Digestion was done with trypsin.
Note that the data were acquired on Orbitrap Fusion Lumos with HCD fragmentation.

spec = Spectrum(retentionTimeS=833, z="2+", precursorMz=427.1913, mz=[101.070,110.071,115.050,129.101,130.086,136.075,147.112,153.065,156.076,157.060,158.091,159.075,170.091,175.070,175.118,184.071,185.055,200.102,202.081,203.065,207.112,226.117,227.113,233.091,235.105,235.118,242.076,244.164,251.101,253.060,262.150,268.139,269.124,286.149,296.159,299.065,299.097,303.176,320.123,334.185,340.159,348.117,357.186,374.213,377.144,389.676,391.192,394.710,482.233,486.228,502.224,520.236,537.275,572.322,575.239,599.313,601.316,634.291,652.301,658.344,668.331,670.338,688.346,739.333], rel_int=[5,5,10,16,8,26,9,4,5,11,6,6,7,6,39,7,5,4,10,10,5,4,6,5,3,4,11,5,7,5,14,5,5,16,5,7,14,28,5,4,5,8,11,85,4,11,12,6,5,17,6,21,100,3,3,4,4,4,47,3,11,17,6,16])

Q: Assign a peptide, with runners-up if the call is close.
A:
#1 GGSDYAQR	0.99

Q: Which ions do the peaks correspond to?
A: y4 = 537.28 | y3 = 374.21 | y5 = 652.30 | y1 = 175.12 | y2 = 303.18 | Imm-Y = 136.08 | y2-NH3 = 286.15 | y6 = 739.33 | b4-H2O = 299.10 | y3-NH3 = 357.19 | y7-H2O++ = 389.68 | b3 = 202.08 | b2 = 115.05 | SD internal = 203.07 | b3-H2O = 184.07 | y1-NH3 = 158.09 | SD-CO internal = 175.07 | SD-H2O internal = 185.06 | Imm-Q = 101.07 | YA-CO internal = 207.11 | y5-H2O = 634.29 | AQ internal = 200.10 | YA internal = 235.11

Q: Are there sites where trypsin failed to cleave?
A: No site was missed.

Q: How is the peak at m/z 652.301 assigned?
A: m/z 652.301 is labelled y5, which refers to the last 5 residues (DYAQR), charge 1+.